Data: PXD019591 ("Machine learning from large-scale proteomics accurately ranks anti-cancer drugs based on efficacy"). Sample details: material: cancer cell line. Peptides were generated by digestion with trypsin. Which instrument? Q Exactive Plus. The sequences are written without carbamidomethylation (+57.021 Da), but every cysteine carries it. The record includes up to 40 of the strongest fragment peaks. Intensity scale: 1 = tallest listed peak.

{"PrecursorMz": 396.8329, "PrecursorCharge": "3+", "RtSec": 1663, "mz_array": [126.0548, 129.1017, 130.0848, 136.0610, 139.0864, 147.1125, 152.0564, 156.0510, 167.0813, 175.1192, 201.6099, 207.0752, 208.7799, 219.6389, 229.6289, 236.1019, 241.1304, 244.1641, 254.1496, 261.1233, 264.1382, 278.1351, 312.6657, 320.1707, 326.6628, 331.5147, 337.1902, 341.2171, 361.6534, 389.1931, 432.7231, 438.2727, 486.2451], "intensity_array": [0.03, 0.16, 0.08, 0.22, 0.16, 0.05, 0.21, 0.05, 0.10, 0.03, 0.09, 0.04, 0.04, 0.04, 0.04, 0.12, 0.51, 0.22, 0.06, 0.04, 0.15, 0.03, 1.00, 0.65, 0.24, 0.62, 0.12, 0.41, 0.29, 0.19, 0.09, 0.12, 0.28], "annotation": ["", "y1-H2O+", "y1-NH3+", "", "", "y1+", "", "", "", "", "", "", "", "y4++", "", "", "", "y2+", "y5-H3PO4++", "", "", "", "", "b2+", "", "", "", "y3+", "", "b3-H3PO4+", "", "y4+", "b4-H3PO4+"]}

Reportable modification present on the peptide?
Yes. To be listed: phosphorylation on S3 and phosphorylation on S5.

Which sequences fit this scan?
RYS[Phospho]PS[Phospho]PPPK
Confidence: 0.99

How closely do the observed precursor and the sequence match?
Error in ppm: -0.7 (calculated m/z 396.8332).

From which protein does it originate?
Serine/arginine repetitive matrix protein 1 (SRRM1, Q8IYB3), residues 603 to 611.

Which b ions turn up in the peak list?
b2.